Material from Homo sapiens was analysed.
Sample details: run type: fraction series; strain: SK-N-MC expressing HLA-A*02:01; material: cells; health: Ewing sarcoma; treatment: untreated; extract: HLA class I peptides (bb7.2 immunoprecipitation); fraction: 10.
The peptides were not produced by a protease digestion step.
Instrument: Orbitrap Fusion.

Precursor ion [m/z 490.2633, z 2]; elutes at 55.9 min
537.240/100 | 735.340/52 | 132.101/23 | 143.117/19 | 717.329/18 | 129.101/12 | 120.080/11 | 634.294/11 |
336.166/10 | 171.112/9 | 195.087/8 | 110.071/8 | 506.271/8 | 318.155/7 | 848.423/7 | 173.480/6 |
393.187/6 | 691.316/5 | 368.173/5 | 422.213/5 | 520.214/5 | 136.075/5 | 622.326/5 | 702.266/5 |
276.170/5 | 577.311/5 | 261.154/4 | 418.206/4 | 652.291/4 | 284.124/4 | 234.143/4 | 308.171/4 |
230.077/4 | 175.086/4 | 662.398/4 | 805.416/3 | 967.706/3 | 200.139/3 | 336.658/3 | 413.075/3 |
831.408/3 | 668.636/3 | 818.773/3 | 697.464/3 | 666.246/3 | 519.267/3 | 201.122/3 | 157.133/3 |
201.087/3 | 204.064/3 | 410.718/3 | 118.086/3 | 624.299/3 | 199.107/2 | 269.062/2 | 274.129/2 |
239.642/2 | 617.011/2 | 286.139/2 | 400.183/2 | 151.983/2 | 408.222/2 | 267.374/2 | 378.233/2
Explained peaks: y1 +L 132.101, b2 +TP 199.107, b3 +H 336.166, b4 +G 393.187, b5 +I 506.271, b7 +ND 735.340, b7^2 368.173, b8 +I 848.423, b3-18 318.155, b7-18 717.329, a2 171.112, a3 308.171, internal GIND 400.183, internal HGIN 422.213, internal PHGIN 519.267, internal PHGIND 634.294, H immonium 110.071
What it could be:
1) TPHGINDIL - 0.98
Formula: C43H70N12O14
Precursor error: -1.4 ppm
Explained intensity: 38%
Bond coverage: 6 of 8
Taxon: Homo sapiens
Precursor neutral mass: 978.512 Da
Order taken from the database: T1-P2, N6-D7